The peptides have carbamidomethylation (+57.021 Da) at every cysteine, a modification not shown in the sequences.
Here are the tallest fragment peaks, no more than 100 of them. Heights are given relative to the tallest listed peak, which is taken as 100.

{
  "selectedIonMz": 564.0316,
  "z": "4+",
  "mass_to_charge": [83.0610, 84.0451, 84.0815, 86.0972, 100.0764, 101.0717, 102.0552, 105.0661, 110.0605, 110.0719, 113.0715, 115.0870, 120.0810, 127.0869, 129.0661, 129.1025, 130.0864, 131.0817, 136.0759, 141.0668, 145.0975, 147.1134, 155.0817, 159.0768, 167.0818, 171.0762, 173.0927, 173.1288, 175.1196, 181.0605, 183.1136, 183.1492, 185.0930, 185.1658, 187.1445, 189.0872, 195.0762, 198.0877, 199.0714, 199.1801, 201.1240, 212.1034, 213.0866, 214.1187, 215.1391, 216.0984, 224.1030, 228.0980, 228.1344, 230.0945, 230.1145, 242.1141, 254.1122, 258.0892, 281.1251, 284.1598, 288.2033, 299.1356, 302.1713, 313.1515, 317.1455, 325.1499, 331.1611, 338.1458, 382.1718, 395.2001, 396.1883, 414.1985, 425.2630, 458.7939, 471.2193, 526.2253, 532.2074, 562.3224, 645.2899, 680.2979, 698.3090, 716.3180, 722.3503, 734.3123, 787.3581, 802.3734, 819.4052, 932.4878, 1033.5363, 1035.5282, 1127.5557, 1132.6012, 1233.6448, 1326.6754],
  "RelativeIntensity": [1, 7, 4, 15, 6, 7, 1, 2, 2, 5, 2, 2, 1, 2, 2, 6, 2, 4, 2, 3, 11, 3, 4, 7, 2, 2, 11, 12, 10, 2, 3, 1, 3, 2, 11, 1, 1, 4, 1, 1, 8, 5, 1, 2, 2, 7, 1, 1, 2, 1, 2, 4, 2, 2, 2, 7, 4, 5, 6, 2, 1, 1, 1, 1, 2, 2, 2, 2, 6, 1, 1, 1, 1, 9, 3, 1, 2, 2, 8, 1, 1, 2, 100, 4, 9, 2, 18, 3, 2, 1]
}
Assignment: ATGTTGTGSASQTVTIPCHHIR, almost certain, 99%
Modifications: only the fixed ones
Molecular formula: C92H153N31O33S
Calculated mass: 2252.0968 Da
Intensity explained: 76%
Bonds covered: 13 of 21
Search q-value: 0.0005
From protein: Translation elongation factor IF5A C-terminal domain-containing protein (SMACR_01601, A0A8S8ZZ67)
Protein's organism: Sordaria macrospora
Precursor neutral mass: 2252.097 Da
Order not fixed by the main ion series: A1-T2, T5-Q12
Peak annotations: {"84.0451": "immonium Q-NH3", "86.0972": "immonium L/I", "101.0717": "immonium Q", "110.0719": "immonium H", "131.0817": "internal TG-CO", "141.0668": "internal TG-H2O", "145.0975": "a(2)", "155.0817": "b(2)-H2O", "159.0768": "internal TG", "173.0927": "b(2)", "173.1288": "internal TV-CO", "175.1196": "y(1)", "183.1136": "internal TV-H2O", "187.1445": "internal TI-CO", "198.0877": "internal SQ-H2O", "201.1240": "internal TV", "212.1034": "b(3)-H2O", "215.1391": "internal TI", "216.0984": "internal SQ", "230.0945": "internal PC-CO", "230.1145": "b(3)", "258.0892": "internal PC", "284.1598": "internal TVT-H2O", "288.2033": "y(2)", "299.1356": "internal SQT-H2O", "302.1713": "internal TVT", "313.1515": "b(4)-H2O", "317.1455": "internal SQT", "331.1611": "b(4)", "414.1985": "b(5)-H2O", "425.2630": "y(3)", "471.2193": "b(6)-H2O", "532.2074": "internal PCHH", "562.3224": "y(4)", "645.2899": "internal PCHHI", "716.3180": "b(9)-H2O", "722.3503": "y(5)", "787.3581": "b(10)-H2O", "802.3734": "y(6)-NH3", "819.4052": "y(6)", "932.4878": "y(7)", "1033.5363": "y(8)", "1132.6012": "y(9)", "1233.6448": "y(10)"}

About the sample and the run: Sample from Sordaria macrospora. Enzyme used for proteolysis: trypsin. Instrument used: Q Exactive HF. Multiply charged fragments may be listed at their singly charged m/z, since the data were charge-deconvoluted.